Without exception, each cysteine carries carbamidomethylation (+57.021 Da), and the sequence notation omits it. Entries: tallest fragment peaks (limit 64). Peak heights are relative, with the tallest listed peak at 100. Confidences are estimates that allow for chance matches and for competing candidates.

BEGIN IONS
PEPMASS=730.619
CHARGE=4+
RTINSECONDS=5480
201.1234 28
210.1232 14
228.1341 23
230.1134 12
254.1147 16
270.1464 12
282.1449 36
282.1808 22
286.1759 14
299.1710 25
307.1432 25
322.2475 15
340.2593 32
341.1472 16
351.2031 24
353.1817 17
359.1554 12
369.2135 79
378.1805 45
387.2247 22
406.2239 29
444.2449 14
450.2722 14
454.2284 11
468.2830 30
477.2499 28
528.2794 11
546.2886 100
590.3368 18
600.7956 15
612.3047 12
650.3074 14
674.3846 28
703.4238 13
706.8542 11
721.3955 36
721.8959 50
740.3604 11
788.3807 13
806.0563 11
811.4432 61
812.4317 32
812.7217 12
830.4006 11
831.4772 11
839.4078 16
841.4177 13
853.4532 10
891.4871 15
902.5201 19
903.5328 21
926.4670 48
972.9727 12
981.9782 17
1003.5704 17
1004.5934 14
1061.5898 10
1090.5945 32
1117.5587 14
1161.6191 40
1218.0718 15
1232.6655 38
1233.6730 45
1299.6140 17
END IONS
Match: SVVTVPSSSLGTQTYICNVN(+0.98)HKPSNTK
Estimated probability: 0.90
Modified residues: deamidation on N20
Formula: C124H203N35O44S
Theoretical neutral mass: 2918.4444 Da
Intensity explained: 35%
Neutral mass: 2918.447 Da
Order taken from the database: S1-V3, V5-L10, G11-T14, C17-V19, P23-K27
Assigned peaks: 286.1759 (b3); 359.1554 (internal-PSSS); 369.2135 (b4-H2O); 387.2247 (b4); 406.2239 (y7^2+); 468.2830 (b5-H2O); 528.2794 (y5-H2O); 546.2886 (y5); 650.3074 (y11^2+); 674.3846 (y6); 706.8542 (y12^2+); 788.3807 (y13^2+); 811.4432 (y7); 830.4006 (y14-NH3^2+); 926.4670 (y8); 972.9727 (y17-H2O^2+); 981.9782 (y17^2+); 1299.6140 (y11)

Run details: Species: Homo sapiens. Conditions of this sample: material: colon mucosa biopsy (sigmoid); clinical group: ulcerative colitis (non-inflamed tissue); method: nanoLC C18, Q Exactive Plus, positive DDA, label-free. Peptide fragmentation: HCD.